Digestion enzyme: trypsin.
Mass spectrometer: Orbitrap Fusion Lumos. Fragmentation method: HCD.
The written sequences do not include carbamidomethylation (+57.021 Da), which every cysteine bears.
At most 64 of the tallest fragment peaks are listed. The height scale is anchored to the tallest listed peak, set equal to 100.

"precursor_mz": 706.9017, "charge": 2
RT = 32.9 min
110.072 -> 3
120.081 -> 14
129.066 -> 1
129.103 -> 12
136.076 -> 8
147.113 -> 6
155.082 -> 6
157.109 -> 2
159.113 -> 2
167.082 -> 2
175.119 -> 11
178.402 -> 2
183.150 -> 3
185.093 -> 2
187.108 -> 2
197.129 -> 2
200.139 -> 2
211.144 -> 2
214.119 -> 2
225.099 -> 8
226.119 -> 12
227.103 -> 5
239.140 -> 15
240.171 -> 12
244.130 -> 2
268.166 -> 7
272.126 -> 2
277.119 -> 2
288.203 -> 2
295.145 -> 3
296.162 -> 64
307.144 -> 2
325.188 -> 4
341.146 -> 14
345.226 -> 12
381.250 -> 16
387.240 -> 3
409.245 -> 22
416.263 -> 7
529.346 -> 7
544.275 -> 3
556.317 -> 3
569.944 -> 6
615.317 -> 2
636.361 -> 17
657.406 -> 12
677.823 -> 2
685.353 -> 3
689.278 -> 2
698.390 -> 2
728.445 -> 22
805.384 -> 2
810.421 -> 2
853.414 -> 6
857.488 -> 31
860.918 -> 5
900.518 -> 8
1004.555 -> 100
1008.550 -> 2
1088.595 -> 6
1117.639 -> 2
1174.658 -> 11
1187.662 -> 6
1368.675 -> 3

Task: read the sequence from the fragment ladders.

Precursor (2+) at m/z 706.9017: neutral mass 1411.789 Da.

In the y series, reading runs from the C-terminus and begins at water plus a proton (19.018):
y1 175.119: +156.101 = R
y2 288.203: +113.084 = L/I
y3 345.226: +57.023 = G
y4 416.263: +71.037 = A
y5 529.346: +113.083 = L/I
y6 657.406: +128.060 = Q
y7 728.445: +71.039 = A
y8 857.488: +129.043 = E
y9 1004.555: +147.067 = F
y10 1117.639: +113.084 = L/I
y11 1174.658: +57.019 = G
Difference between MH+ and the last y ion: 238.14 = residues left unassigned

b fragments, read from the N-terminus, starting with one proton (1.007):
b? 239.140: +238.133 = residues left unassigned
b? 296.162: +57.022 = G
b? 409.245: +113.083 = L/I
b? 556.317: +147.072 = F
b? 685.353: +129.036 = E

That gives [238.133]GLFEAQLAGLR; these steps do not settle the rest. Any L could be I.

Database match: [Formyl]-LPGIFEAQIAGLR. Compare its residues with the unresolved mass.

- [Formyl]-LP: calculated 238.132, observed 238.133
Calculated mass 1411.782 Da; observed 1411.789 Da.

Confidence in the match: 0.90
Peak identities: 120.08 = immonium F; 129.07 = internal-AG; 155.08 = internal-PG; 157.11 = y1-H2O; 175.12 = y1; 211.14 = a2; 239.14 = b2; 268.17 = a3; 277.12 = internal-FE; 288.20 = y2; 296.16 = b3; 345.23 = y3; 381.25 = a4; 409.25 = b4; 416.26 = y4; 529.35 = y5; 544.28 = internal-PGIFE; 556.32 = b5; 615.32 = internal-PGIFEA; 636.36 = y12++; 657.41 = y6; 685.35 = b6; 698.39 = parent-NH3++; 728.45 = y7; 857.49 = y8; 1004.56 = y9; 1117.64 = y10; 1174.66 = y11